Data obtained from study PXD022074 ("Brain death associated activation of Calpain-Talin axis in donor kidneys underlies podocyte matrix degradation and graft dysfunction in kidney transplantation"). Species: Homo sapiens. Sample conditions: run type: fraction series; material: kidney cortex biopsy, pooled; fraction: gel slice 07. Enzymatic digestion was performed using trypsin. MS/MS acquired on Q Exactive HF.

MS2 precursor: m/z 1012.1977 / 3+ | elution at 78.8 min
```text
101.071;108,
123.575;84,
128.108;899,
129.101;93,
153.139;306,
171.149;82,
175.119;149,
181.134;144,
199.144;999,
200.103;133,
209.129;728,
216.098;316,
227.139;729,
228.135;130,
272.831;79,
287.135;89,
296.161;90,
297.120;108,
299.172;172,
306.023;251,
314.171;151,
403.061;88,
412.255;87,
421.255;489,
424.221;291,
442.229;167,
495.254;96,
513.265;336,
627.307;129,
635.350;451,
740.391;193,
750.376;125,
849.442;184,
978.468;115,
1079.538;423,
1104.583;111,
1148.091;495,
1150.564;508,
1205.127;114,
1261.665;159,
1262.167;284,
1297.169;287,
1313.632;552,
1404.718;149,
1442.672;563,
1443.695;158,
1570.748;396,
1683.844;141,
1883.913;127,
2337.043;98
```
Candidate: [Acetyl]-LASQANIAQVLAELKEYATEVDVDFVR
Probability correct: 90%
Molecular formula: C135H216N34O45
Monoisotopic mass: 3033.5659 Da
Mass error: +1.8 ppm
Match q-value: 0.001
Observed mass: 3033.571 Da
Peak labels: 101.071 Q immonium | 128.108 a1 | 175.119 y1 | 199.144 a2 | 200.103 internal QA | 209.129 b2-18 | 216.098 internal SQ | 227.139 b2 | 228.135 internal NI | 287.135 internal ASQ | 296.161 b3-18 | 299.172 internal ANI | 314.171 b3 | 412.255 internal IAQV | 421.255 y3 | 424.221 b4-18 | 442.229 b4 | 495.254 b5-18 | 513.265 b5 | 627.307 b6 | 635.350 y5 | 740.391 b7 | 750.376 y6 | 849.442 y7 | 1079.538 y9 | 1148.091 y20^2 | 1150.564 y10 | 1261.665 y22^2 | 1262.167 y22^2 13C | 1297.169 y23^2 | 1313.632 y11 | 1404.718 y25^2 | 1442.672 y12 | 1570.748 y13 | 1683.844 y14 | 1883.913 y16